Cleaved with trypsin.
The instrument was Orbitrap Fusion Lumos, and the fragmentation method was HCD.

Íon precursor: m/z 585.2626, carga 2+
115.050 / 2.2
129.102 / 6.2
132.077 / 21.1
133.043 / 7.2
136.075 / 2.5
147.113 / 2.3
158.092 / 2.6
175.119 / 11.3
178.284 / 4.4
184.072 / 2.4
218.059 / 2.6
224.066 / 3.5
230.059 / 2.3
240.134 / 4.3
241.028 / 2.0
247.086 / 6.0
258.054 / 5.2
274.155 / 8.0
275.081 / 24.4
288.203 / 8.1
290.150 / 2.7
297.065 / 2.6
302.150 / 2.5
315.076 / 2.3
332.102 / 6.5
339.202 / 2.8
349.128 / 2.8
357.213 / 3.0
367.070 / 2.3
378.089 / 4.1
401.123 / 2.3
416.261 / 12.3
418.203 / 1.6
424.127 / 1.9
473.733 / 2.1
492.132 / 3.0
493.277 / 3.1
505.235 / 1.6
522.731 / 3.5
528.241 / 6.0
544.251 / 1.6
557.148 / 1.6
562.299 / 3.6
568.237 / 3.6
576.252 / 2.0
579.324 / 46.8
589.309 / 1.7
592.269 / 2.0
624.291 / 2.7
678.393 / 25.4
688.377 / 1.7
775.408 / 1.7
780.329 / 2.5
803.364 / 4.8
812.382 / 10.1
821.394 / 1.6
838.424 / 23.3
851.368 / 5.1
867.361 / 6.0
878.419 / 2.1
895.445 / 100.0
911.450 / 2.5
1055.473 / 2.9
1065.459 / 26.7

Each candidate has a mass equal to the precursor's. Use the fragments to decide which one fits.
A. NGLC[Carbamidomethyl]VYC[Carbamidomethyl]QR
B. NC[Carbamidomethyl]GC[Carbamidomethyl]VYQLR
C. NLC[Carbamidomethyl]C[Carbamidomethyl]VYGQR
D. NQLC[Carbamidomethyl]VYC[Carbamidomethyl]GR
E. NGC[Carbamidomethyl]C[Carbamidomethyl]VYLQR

Option B, NC[Carbamidomethyl]GC[Carbamidomethyl]VYQLR.

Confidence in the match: firm, 99%
Ions assigned: 895.445 y7; 579.324 y4; 678.393 y5; 275.081 b2; 838.424 y6; 416.261 y3; 175.119 y1; 288.203 y2; 133.043 imm. C(cam); 332.102 b3; 528.241 y8 2+; 247.086 a2; 258.054 b2-NH3; 378.089 internal-C[Carbamidomethyl]GC[Carbamidomethyl]; 562.299 y4-NH3; 492.132 b4; 1055.473 y8; 218.059 internal-C[Carbamidomethyl]G; 158.092 y1-NH3; 136.075 imm. Y; 315.076 b3-NH3; 878.419 y7-NH3; 576.252 prec-H2O 2+; 821.394 y6-NH3